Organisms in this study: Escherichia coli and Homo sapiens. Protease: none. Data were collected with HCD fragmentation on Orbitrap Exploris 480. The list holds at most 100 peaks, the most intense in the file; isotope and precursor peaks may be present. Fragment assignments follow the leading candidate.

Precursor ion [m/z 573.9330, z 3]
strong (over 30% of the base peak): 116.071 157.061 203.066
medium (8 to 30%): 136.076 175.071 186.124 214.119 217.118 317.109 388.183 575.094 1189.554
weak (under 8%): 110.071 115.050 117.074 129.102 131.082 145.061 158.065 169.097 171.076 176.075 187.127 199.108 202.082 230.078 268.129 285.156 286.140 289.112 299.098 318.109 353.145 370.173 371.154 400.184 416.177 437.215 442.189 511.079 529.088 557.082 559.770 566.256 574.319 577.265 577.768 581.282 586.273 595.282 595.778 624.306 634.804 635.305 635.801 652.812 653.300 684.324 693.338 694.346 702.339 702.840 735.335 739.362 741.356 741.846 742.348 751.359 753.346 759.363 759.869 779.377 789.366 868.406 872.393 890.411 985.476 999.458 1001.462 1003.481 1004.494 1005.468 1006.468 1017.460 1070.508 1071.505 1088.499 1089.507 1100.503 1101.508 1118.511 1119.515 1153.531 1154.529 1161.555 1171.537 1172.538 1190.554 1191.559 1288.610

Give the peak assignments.
110.071 immonium H, 116.071 y1, 117.074 y1 13C, 136.076 immonium Y, 145.061 int(SG), 175.071 a2, 176.075 a2 13C, 186.124 int(NV-CO), 187.127 int(NV-CO) 13C, 199.108 y2-H2O, 202.082 int(DN-CO), 203.066 b2, 214.119 int(NV), 217.118 y2, 230.078 int(DN), 285.156 int(NVA), 286.140 y3-H2O, 289.112 a3, 299.098 b3-H2O, 317.109 b3, 388.183 a4, 400.184 int(DNVA), 416.177 b4, 437.215 int(ADLH), 559.770 y10^2, 652.812 y12^2, 693.338 y13-H2O^2, 702.339 y13^2, 702.840 y13^2 13C, 739.362 y7, 759.363 y14^2, 759.869 y14^2 13C, 868.406 y8, 1005.468 y9, 1006.468 y9 13C

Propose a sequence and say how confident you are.
SDNVADLHEKYSGSTP
Reliability: confident

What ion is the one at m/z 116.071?
Assignment for m/z 116.071: y1, i.e. the last residue (P), charge 1+.

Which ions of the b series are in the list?
b2, b3 and b4.

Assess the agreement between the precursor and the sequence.
By calculation the m/z is 573.9322, which means an error of +1.4 ppm.